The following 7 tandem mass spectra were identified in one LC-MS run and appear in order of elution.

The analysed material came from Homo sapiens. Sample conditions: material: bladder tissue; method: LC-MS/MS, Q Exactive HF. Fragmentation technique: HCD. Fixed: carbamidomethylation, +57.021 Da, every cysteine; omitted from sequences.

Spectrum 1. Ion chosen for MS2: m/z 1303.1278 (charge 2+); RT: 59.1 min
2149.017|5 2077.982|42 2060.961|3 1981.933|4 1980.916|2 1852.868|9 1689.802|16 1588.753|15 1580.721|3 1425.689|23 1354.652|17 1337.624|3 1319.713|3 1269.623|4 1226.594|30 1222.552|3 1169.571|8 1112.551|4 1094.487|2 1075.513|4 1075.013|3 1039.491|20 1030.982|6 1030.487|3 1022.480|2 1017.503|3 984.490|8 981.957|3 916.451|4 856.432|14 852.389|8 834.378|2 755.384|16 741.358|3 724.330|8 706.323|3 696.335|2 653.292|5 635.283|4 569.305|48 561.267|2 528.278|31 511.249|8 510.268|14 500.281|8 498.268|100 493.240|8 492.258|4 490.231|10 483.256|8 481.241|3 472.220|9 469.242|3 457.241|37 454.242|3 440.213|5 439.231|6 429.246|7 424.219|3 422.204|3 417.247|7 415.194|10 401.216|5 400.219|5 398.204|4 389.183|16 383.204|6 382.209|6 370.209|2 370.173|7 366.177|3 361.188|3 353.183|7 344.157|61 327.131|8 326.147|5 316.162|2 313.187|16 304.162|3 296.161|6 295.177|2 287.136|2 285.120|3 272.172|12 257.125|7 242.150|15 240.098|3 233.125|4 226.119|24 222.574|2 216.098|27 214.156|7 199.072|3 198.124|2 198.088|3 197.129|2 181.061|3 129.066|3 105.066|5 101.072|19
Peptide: SQQLAPQYTYAQGGQQTWAPERP, probability 99%
Modifications: none | Calculated mass: 2604.2357 Da | Taxon: Homo sapiens | Neutral mass: 2604.241 Da
Assigned peaks: 101.072: Q immonium | 198.088: b(2)-H2O | 198.124: internal PQ-CO | 199.072: b(2)-NH3 | 214.156: internal QL-CO | 216.098: b(2) | 226.119: internal PQ | 242.150: internal QL | 257.125: internal QQ | 272.172: y(2) | 313.187: internal QLA | 316.162: a(3) | 326.147: b(3)-H2O | 327.131: b(3)-NH3 | 344.157: b(3) | 370.209: internal QQL | 383.204: y(3)-H2O | 389.183: internal PQY | 401.216: y(3) | 415.194: internal GQQT | 429.246: a(4) | 439.231: b(4)-H2O | 440.213: b(4)-NH3 | 454.242: internal APER | 457.241: b(4) | 481.241: y(4)-NH3 | 490.231: internal PQYT | 498.268: y(4) | 500.281: a(5) | 510.268: b(5)-H2O | 511.249: b(5)-NH3 | 528.278: b(5) | 569.305: y(5) | 653.292: internal PQYTY | 724.330: internal PQYTYA | 755.384: y(6) | 856.432: y(7) | 916.451: b(8) | 981.957: y(17)-H2O(2+) | 984.490: y(8) | 1017.503: b(9) | 1030.487: y(18)-H2O(2+) | 1030.982: y(18)-NH3(2+) | 1039.491: y(18)(2+) | 1075.013: y(19)(2+) | 1075.513: y(19)(2+) 13C | 1112.551: y(9) | 1169.571: y(10) | 1226.594: y(11) | 1337.624: y(12)-NH3 | 1354.652: y(12) | 1425.689: y(13) | 1588.753: y(14) | 1689.802: y(15) | 1852.868: y(16) | 1980.916: y(17) | 1981.933: y(17) 13C | 2060.961: y(18)-NH3 | 2077.982: y(18) | 2149.017: y(19)

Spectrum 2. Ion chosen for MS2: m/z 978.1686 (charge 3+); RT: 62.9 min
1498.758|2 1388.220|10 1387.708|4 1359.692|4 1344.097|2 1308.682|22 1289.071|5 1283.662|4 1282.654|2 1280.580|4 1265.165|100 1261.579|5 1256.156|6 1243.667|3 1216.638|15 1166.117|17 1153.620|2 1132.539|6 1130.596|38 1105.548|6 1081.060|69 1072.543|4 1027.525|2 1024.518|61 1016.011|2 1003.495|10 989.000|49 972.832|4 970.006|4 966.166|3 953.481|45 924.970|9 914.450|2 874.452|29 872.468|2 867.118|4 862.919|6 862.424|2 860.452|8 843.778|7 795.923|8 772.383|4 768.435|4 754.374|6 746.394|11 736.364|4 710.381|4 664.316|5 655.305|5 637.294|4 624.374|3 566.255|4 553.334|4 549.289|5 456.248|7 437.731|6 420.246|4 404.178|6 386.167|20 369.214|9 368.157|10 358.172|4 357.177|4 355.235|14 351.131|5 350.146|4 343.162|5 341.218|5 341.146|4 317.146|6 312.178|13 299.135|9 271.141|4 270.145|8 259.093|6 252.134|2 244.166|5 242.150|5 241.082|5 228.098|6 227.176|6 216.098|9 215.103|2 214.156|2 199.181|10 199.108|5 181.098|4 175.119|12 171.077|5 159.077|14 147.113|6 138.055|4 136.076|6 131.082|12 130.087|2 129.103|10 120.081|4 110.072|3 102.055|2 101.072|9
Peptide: SAGTSPTAVLAAGEEVGAGGGPGGGRPGAGTPLR, probability 99%
Modifications: none | Calculated mass: 2931.4799 Da | Taxon: Homo sapiens | Neutral mass: 2931.484 Da
Assigned peaks: 102.055: E immonium | 131.082: a(2) | 159.077: b(2) | 175.119: y(1) | 181.098: internal PT-H2O | 199.108: internal PT | 216.098: b(3) | 241.082: internal EE-H2O | 252.134: internal PTA-H2O | 259.093: internal EE | 270.145: internal PTA | 299.135: b(4)-H2O | 317.146: b(4) | 343.162: internal GTSP | 355.235: internal AVLA | 357.177: internal SPTA | 369.214: internal PTAV | 386.167: b(5)-H2O | 404.178: b(5) | 553.334: internal PTAVLA | 655.305: b(8)-H2O | 746.394: y(18)(2+) | 754.374: b(9)-H2O | 768.435: y(8) | 772.383: b(9) | 795.923: y(19)(2+) | 860.452: y(20)(2+) | 924.970: y(21)(2+) | 953.481: y(22)(2+) | 989.000: y(23)(2+) | 1016.011: y(24)-NH3(2+) | 1024.518: y(24)(2+) | 1072.543: y(25)-NH3(2+) | 1081.060: y(25)(2+) | 1130.596: y(26)(2+) | 1166.117: y(27)(2+) | 1216.638: y(28)(2+) | 1256.156: y(29)-H2O(2+) | 1265.165: y(29)(2+) | 1308.682: y(30)(2+) | 1387.708: y(32)(2+) | 1388.220: y(32)(2+) 13C

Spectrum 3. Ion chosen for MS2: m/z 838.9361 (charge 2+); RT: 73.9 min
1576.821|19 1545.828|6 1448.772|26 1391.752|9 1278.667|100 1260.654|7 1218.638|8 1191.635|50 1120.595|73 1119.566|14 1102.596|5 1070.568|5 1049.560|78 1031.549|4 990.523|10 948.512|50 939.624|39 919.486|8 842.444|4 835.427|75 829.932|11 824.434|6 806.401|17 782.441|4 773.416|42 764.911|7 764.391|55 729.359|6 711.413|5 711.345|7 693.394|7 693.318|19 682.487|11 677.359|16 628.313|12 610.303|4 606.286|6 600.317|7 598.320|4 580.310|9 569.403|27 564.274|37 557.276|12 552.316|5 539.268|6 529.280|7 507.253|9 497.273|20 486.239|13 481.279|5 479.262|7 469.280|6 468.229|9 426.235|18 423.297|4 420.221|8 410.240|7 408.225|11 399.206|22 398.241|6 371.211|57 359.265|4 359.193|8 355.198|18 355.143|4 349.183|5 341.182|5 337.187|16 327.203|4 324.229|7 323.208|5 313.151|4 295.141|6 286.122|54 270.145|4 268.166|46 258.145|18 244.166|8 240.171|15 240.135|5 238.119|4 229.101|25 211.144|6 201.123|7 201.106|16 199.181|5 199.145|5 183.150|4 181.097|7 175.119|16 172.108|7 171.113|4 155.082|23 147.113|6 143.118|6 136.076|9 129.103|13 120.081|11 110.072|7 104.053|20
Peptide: MPGLSAATLASLGGTSSR, probability 99%
Modifications: none | Calculated mass: 1675.8563 Da | Taxon: Homo sapiens | Neutral mass: 1675.858 Da
Assigned peaks: 104.053: M immonium | 143.118: internal GL-CO | 155.082: internal PG | 171.113: internal GL | 175.119: y(1) | 201.106: a(2) | 201.123: internal LS | 229.101: b(2) | 240.135: internal GLS-H2O | 258.145: internal GLS | 268.166: internal PGL | 286.122: b(3) | 349.183: y(3) | 355.198: internal PGLS | 371.211: a(4) | 399.206: b(4) | 426.235: internal PGLSA | 468.229: b(5)-H2O | 486.239: b(5) | 497.273: internal PGLSAA | 507.253: y(5) | 529.280: a(6) | 539.268: b(6)-H2O | 557.276: b(6) | 564.274: y(6) | 600.317: a(7) | 610.303: b(7)-H2O | 628.313: b(7) | 677.359: y(7) | 711.345: b(8)-H2O | 729.359: b(8) | 764.391: y(8) | 773.416: y(17)(2+) | 824.434: b(9)-H2O | 829.932: parent-H2O(2+) | 835.427: y(9) | 842.444: b(9) | 948.512: y(10) | 1031.549: y(11)-H2O | 1049.560: y(11) | 1102.596: y(12)-H2O | 1120.595: y(12) | 1191.635: y(13) | 1260.654: y(14)-H2O | 1278.667: y(14) | 1391.752: y(15) | 1448.772: y(16) | 1545.828: y(17)

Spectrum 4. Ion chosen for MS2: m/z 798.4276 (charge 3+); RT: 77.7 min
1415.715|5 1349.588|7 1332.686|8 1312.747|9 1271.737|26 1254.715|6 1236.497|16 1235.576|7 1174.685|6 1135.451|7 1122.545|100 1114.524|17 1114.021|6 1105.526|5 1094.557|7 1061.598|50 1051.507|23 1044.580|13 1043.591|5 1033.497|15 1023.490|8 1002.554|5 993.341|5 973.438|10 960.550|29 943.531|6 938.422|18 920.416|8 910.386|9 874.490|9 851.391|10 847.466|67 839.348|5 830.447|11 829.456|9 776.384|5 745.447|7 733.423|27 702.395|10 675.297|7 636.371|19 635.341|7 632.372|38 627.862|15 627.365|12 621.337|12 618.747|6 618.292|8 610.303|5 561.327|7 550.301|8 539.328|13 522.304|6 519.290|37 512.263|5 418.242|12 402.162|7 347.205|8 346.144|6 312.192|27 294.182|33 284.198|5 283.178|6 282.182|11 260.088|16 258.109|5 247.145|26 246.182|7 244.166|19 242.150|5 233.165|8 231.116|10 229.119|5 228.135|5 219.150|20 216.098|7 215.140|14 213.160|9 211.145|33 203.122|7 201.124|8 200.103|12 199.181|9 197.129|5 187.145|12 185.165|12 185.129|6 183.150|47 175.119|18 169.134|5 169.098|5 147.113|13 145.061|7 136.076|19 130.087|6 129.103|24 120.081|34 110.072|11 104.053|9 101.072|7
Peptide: VIAEHAN[Deamidated]DSLAPITLNTITAATR, probability 99%
Modifications: deamidation on N7 | Calculated mass: 2392.2598 Da | Taxon: Homo sapiens | Neutral mass: 2392.261 Da
Assigned peaks: 110.072: H immonium | 169.098: internal AP | 175.119: y(1) | 183.150: internal PI-CO | 185.129: internal IA | 185.165: a(2) | 187.145: internal IT-CO | 197.129: internal IT-H2O | 201.124: internal SL | 211.145: internal PI | 213.160: b(2) | 215.140: internal IT | 216.098: internal NT | 228.135: internal LN | 282.182: internal LAP | 284.198: b(3) | 294.182: internal PIT-H2O | 312.192: internal PIT | 347.205: y(3) | 418.242: y(4) | 519.290: y(5) | 522.304: a(5) | 550.301: b(5) | 610.303: b(12)(2+) | 621.337: b(6) | 627.365: y(12)-H2O(2+) | 627.862: y(12)-NH3(2+) | 632.372: y(6) | 636.371: y(12)(2+) | 733.423: y(7) | 829.456: y(16)(2+) | 830.447: y(8)-NH3 | 847.466: y(8) | 851.391: b(8) | 920.416: b(9)-H2O | 938.422: b(9) | 943.531: y(9)-NH3 | 960.550: y(9) | 1033.497: b(10)-H2O | 1043.591: y(10)-H2O | 1044.580: y(10)-NH3 | 1051.507: b(10) | 1061.598: y(10) | 1094.557: a(11) | 1105.526: b(11)-NH3 | 1122.545: b(11) | 1174.685: y(11) | 1254.715: y(12)-NH3 | 1271.737: y(12) | 1332.686: b(13) | 1415.715: b(14)-H2O
Another precursor seems to contribute: AQMSNFLASTTNQQEIASLDVK [z=3] - 147.113: y(1) | 200.103: b(2) | 246.182: y(2) | 561.327: y(5) | 745.447: y(7) | 874.490: y(8) | 1002.554: y(9)

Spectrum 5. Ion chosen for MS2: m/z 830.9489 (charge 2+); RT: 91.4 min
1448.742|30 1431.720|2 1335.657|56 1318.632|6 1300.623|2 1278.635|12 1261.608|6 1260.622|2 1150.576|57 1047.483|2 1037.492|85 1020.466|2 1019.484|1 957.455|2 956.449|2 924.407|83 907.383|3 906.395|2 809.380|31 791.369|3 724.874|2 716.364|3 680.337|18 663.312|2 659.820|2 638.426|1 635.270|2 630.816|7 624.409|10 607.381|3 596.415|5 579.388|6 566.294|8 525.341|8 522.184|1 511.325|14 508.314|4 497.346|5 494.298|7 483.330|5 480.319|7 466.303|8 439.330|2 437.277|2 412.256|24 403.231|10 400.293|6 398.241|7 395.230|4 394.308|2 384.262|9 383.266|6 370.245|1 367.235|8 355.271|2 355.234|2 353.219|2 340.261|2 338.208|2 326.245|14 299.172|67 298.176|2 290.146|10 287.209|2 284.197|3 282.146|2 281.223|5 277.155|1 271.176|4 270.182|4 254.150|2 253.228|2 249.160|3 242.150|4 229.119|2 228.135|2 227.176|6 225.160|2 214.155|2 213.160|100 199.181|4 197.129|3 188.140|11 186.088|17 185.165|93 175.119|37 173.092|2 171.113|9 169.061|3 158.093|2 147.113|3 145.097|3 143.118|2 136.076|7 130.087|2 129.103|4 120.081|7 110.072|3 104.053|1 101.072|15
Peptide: LVLGQLIDENYLDR, probability 99%
Modifications: none | Calculated mass: 1659.8832 Da | Taxon: Homo sapiens | Neutral mass: 1659.883 Da
Assigned peaks: 101.072: Q immonium | 136.076: Y immonium | 143.118: internal LG-CO | 158.093: y(1)-NH3 | 171.113: internal LG | 175.119: y(1) | 185.165: a(2) | 186.088: internal GQ | 199.181: internal LI-CO | 213.160: b(2) | 214.155: internal QL-CO | 227.176: internal LI | 229.119: internal ID | 242.150: internal QL | 249.160: internal YL-CO | 270.182: internal VLG | 277.155: internal YL | 290.146: y(2) | 299.172: internal LGQ | 326.245: b(3) | 355.234: internal QLI | 355.271: a(4) | 383.266: b(4) | 398.241: internal VLGQ | 403.231: y(3) | 412.256: internal LGQL | 483.330: a(5) | 494.298: b(5)-NH3 | 511.325: b(5) | 522.184: internal DENY | 566.294: y(4) | 596.415: a(6) | 607.381: b(6)-NH3 | 624.409: b(6) | 630.816: y(10)-H2O(2+) | 659.820: y(11)-NH3(2+) | 663.312: y(5)-NH3 | 680.337: y(5) | 716.364: y(12)-NH3(2+) | 724.874: y(12)(2+) | 791.369: y(6)-H2O | 809.380: y(6) | 906.395: y(7)-H2O | 907.383: y(7)-NH3 | 924.407: y(7) | 1019.484: y(8)-H2O | 1020.466: y(8)-NH3 | 1037.492: y(8) | 1150.576: y(9) | 1260.622: y(10)-H2O | 1261.608: y(10)-NH3 | 1278.635: y(10) | 1318.632: y(11)-NH3 | 1335.657: y(11) | 1431.720: y(12)-NH3 | 1448.742: y(12)

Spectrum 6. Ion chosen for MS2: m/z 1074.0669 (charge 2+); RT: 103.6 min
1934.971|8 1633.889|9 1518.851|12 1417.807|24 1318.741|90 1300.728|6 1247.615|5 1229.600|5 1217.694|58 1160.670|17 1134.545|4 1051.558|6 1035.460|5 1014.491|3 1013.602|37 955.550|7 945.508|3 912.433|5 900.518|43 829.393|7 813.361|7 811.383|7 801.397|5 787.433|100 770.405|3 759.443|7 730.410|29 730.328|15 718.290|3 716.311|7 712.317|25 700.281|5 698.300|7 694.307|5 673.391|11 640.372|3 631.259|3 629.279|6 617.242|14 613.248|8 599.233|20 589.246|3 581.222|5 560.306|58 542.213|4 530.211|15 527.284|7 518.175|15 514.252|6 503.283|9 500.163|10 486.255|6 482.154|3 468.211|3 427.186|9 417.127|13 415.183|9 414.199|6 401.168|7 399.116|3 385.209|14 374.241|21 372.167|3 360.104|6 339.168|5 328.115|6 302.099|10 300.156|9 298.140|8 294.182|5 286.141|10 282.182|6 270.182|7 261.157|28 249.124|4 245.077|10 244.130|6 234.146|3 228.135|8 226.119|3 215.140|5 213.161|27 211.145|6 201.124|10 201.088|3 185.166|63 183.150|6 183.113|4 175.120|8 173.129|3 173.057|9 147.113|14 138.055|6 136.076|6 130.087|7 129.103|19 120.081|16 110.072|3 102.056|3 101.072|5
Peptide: VIGDEDTVTGFLLGGIGELNK, probability 99%
Modifications: none | Calculated mass: 2146.1158 Da | Taxon: Homo sapiens | Neutral mass: 2146.119 Da
Assigned peaks: 102.056: E immonium | 120.081: F immonium | 129.103: y(1)-H2O | 130.087: y(1)-NH3 | 147.113: y(1) | 173.057: internal GD | 173.129: internal TV-CO | 183.113: internal TV-H2O | 185.166: a(2) | 201.124: internal TV | 213.161: b(2) | 228.135: internal LN | 244.130: y(2)-NH3 | 245.077: internal DE | 261.157: y(2) | 270.182: b(3) | 286.141: internal IGD | 300.156: internal IGE | 302.099: internal GDE | 360.104: internal DED | 374.241: y(3) | 385.209: b(4) | 414.199: internal GELN | 415.183: internal IGDE | 417.127: internal GDED | 486.255: y(4)-NH3 | 503.283: y(4) | 514.252: b(5) | 560.306: y(5) | 629.279: b(6) | 673.391: y(6) | 712.317: b(7)-H2O | 730.328: b(7) | 730.410: y(7) | 770.405: y(8)-NH3 | 787.433: y(8) | 801.397: a(8) | 811.383: b(8)-H2O | 829.393: b(8) | 900.518: y(9) | 912.433: b(9)-H2O | 1013.602: y(10) | 1134.545: b(11) | 1160.670: y(11) | 1217.694: y(12) | 1229.600: b(12)-H2O | 1247.615: b(12) | 1300.728: y(13)-H2O | 1318.741: y(13) | 1417.807: y(14) | 1518.851: y(15) | 1633.889: y(16) | 1934.971: y(19)

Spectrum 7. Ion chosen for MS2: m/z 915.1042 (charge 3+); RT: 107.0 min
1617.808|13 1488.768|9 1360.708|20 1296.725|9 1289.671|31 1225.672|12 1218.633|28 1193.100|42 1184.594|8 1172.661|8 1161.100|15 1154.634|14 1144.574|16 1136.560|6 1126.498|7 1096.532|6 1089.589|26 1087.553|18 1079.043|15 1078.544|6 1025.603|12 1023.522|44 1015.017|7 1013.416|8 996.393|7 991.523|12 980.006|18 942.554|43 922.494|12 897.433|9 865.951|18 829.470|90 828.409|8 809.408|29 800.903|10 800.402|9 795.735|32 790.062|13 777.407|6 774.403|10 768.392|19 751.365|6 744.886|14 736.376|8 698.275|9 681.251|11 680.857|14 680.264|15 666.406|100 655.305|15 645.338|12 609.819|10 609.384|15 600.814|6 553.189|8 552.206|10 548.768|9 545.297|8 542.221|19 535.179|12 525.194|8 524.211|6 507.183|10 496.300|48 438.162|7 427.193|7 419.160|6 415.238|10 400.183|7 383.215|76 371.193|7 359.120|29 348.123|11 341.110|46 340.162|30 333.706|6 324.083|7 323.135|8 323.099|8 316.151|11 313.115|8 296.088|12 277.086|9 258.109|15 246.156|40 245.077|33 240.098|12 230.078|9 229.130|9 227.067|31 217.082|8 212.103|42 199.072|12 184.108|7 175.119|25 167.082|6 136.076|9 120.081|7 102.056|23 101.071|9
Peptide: EDNPNQSDLIEQAAEM[Oxidation]LYGLIHAR, probability 99%
Modifications: oxidation on M16 | Calculated mass: 2742.2919 Da | Taxon: Homo sapiens | Neutral mass: 2742.291 Da
Assigned peaks: 101.071: Q immonium | 102.056: a(1) | 136.076: Y immonium | 175.119: y(1) | 184.108: internal NP-CO | 212.103: internal NP | 217.082: a(2) | 227.067: b(2)-H2O | 229.130: y(2)-NH3 | 230.078: internal DN | 240.098: internal EQ-H2O | 245.077: b(2) | 246.156: y(2) | 258.109: internal EQ | 277.086: internal EM[Oxidation] | 316.151: internal SDL | 333.706: y(6)(2+) | 340.162: internal PNQ | 341.110: b(3)-H2O | 348.123: internal AEM[Oxidation] | 359.120: b(3) | 371.193: internal IEQ | 383.215: y(3) | 400.183: internal EQAA | 415.238: y(7)(2+) | 419.160: internal AAEM[Oxidation] | 427.193: internal PNQS | 438.162: b(4)-H2O | 496.300: y(4) | 542.221: internal PNQSD | 545.297: y(9)(2+) | 552.206: b(5)-H2O | 553.189: b(5)-NH3 | 600.814: y(10)-H2O(2+) | 609.384: y(5) | 609.819: y(10)(2+) | 645.338: y(11)(2+) | 655.305: internal PNQSDL | 666.406: y(6) | 680.264: b(6)-H2O | 680.857: y(12)(2+) | 681.251: b(6)-NH3 | 698.275: b(6) | 736.376: y(13)-NH3(2+) | 744.886: y(13)(2+) | 777.407: y(14)-CH4SO(2+) | 795.735: y(21)(3+) | 800.402: y(14)-H2O(2+) | 800.903: y(14)-H2O(2+) 13C | 809.408: y(14)(2+) | 829.470: y(7) | 865.951: y(15)(2+) | 922.494: y(16)(2+) | 942.554: y(8) | 980.006: y(17)(2+) | 991.523: y(18)-CH4SO(2+) | 996.393: b(9)-NH3 | 1013.416: b(9) | 1015.017: y(18)-NH3(2+) | 1023.522: y(18)(2+) | 1078.544: y(19)-H2O(2+) | 1079.043: y(19)-NH3(2+) | 1087.553: y(19)(2+) | 1089.589: y(9) | 1126.498: b(10) | 1144.574: y(20)(2+) | 1154.634: y(10)-CH4SO | 1161.100: y(21)-CH4SO(2+) | 1184.594: y(21)-NH3(2+) | 1193.100: y(21)(2+) | 1218.633: y(10) | 1225.672: y(11)-CH4SO | 1289.671: y(11) | 1360.708: y(12) | 1488.768: y(13) | 1617.808: y(14)